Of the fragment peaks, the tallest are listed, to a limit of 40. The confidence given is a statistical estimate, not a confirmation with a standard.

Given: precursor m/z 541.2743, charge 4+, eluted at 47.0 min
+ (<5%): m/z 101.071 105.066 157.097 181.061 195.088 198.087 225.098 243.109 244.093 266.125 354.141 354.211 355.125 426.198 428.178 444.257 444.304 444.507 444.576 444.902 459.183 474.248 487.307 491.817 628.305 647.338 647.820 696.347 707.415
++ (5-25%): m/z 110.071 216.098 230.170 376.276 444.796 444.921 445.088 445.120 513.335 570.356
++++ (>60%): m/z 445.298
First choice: SQNQVTIPSQDQEHGHK(+229.16), probability 0.90
PTMs: a TMT 6/10/11-plex tag on K17
Elemental formula: C87[13C]4H145N28[15N]O32
Matched intensity: 28%
From protein: Semenogelin-2 (SEMG2, Q02383)
Residues: 446-462
Species: Homo sapiens
Precursor neutral mass: 2161.068 Da
Order not shown by the fragments: S1-Q2, N3-I7, S9-E13
Fragment ions: 101.071 = imm. Q, 110.071 = imm. H, 198.087 = b(2)-H2O+, 216.098 = b(2)+, 230.170 = intact tag, 354.211 = y(4)++, 376.276 = y(1)+, 428.178 = internal PSQD, 459.183 = internal SQDQ, 474.248 = y(6)-NH3++, 513.335 = y(2)+, 570.356 = y(3)+, 647.820 = y(9)++, 696.347 = y(10)++, 707.415 = y(4)+

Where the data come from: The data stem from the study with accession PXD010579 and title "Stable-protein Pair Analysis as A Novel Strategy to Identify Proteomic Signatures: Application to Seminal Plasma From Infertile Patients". The analysed material came from Homo sapiens. Sample conditions: material: seminal plasma. Protease for the digest: trypsin. Spectra were recorded on LTQ Orbitrap Velos using HCD fragmentation.